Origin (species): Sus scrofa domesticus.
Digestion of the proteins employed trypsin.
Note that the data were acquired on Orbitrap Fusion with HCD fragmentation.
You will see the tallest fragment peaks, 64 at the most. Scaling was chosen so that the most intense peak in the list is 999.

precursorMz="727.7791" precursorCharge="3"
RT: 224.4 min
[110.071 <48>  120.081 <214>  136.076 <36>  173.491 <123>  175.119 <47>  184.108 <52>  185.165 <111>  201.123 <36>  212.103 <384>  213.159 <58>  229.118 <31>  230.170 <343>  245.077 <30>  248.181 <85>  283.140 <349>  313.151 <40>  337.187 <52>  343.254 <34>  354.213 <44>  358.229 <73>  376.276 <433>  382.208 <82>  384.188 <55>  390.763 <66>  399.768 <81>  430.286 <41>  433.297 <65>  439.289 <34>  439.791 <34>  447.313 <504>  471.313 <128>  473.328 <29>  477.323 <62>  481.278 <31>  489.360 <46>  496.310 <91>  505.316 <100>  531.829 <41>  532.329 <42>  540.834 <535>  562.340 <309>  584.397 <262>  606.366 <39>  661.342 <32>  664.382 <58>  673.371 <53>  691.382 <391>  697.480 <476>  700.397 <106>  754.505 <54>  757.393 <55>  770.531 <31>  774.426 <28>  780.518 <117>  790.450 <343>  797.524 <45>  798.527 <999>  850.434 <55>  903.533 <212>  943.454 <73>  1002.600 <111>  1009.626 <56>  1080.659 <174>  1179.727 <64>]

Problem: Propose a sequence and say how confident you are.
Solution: [TMT6plex]-QLLLTPNAVVIVEDAK[TMT6plex] [0.99]

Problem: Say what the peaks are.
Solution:
798.527  b_5
447.313  y_2
697.480  b_4
376.276  y_1
691.382  y_4
212.103  int PN
283.140  int PNA
790.450  y_5
230.170  tag ion
562.340  y_3
584.397  b_3
903.533  y_6
1080.659  b_8
471.313  b_2
780.518  b_5-H2O
185.165  int VI-CO
1002.600  y_7
382.208  int PNAV
358.229  b_1
1179.727  b_9
213.159  int VI
1009.626  b_7
384.188  int TPNA
673.371  y_4-H2O
184.108  int PN-CO
337.187  y_4-H2O^2
430.286  y_2-NH3
313.151  int TPN
201.123  int VE-CO
229.118  int VE
481.278  int PNAVV
770.531  a_5
245.077  int ED